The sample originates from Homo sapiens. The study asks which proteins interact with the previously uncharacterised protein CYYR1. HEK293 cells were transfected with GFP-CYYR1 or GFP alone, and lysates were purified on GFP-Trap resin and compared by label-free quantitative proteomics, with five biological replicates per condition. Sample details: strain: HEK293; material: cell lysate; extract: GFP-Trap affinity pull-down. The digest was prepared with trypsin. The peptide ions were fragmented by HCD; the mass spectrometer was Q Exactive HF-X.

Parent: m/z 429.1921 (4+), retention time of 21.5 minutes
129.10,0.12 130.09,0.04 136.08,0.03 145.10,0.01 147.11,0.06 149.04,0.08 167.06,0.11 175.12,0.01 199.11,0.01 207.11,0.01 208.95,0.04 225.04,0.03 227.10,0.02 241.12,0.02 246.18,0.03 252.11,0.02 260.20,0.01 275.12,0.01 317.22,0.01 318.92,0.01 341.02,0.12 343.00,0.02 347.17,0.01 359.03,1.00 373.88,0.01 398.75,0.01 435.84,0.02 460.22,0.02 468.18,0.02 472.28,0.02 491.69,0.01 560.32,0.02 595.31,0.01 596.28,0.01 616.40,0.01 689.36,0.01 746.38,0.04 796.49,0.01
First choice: HYAHTDCPGHADYVK [0.90]
Precursor mass error: +1.6 ppm
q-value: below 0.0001
Observed mass: 1712.739 Da
Fragment matches:
  129.10 y1-H2O+
  147.11 y1+
  130.09 y1-NH3+
  136.08 immonium Y
  246.18 y2+
  435.84 b12+++
  595.31 y5+
  491.69 b9++